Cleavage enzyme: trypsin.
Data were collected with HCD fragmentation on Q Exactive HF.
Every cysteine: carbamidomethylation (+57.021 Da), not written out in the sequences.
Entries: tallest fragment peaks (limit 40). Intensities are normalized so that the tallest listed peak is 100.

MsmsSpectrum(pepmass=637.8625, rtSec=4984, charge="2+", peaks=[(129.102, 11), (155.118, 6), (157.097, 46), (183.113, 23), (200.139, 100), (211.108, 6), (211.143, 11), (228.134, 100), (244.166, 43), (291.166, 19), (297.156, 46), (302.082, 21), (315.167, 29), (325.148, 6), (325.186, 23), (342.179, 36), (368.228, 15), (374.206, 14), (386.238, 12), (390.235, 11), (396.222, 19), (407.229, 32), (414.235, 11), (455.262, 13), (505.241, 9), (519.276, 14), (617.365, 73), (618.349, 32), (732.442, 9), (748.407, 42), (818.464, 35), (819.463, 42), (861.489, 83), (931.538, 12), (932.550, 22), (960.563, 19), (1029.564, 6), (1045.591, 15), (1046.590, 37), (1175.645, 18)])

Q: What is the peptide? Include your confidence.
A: VGASVIMPIYPK
Match probability: 0.99

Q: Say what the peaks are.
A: 129.102 a2, 157.097 b2, 200.139 a3, 211.143 internal PI, 228.134 b3, 244.166 y2, 297.156 b4-H2O, 315.167 b4, 374.206 internal PIY, 386.238 a5, 396.222 b5-H2O, 407.229 y3, 414.235 b5, 617.365 y5, 748.407 y6, 861.489 y7, 960.563 y8, 1175.645 y11
Probable second peptide in the scan: NLNISLVEVSGK, 2+, precursor 636.86. Ions: 291.166 y3, 342.179 b3, 390.235 y4, 455.262 b4, 519.276 y5, 618.349 y6, 818.464 y8, 1045.591 y10